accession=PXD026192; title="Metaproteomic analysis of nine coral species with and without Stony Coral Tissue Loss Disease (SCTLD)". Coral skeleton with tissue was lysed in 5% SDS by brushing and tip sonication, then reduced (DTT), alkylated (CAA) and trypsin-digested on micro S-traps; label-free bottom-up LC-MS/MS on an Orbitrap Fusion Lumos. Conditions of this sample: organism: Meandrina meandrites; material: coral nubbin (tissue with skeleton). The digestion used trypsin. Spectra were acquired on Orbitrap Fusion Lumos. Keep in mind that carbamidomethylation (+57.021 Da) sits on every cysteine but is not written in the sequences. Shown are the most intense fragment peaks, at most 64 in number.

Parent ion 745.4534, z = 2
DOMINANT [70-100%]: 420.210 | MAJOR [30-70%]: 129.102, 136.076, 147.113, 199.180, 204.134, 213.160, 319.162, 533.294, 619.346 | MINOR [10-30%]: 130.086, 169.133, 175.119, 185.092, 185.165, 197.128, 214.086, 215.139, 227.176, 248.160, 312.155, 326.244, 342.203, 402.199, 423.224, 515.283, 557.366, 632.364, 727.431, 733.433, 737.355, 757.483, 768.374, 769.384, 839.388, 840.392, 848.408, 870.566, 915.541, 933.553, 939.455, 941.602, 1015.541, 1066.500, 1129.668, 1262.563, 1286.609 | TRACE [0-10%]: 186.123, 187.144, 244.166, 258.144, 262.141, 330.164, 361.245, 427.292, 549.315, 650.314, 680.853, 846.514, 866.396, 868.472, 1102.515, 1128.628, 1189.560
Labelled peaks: 147.113 y1 +K, 248.160 y2 +T, 361.245 y3 +I, 557.366 y5 +PV, 757.483 y7 +LS, 870.566 y8 +I, 941.602 y9 +A, 227.176 b2 +IL, 549.315 b5 +ANH, 733.433 b7 +AI, 846.514 b8 +L, 933.553 b9 +S, 1129.668 b11 +PV, 129.102 y1-H2O, 130.086 y1-NH3, 915.541 b9-H2O, 199.180 a2
Proposed sequence: ILANHAILSPVITK
Certainty: 90%
Modified residues: none; Molecular formula: C69H120N18O18; Mass error: -7.1 ppm; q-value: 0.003; Neutral mass: 1488.892 Da; Order taken from the database: A3-H5, P10-V11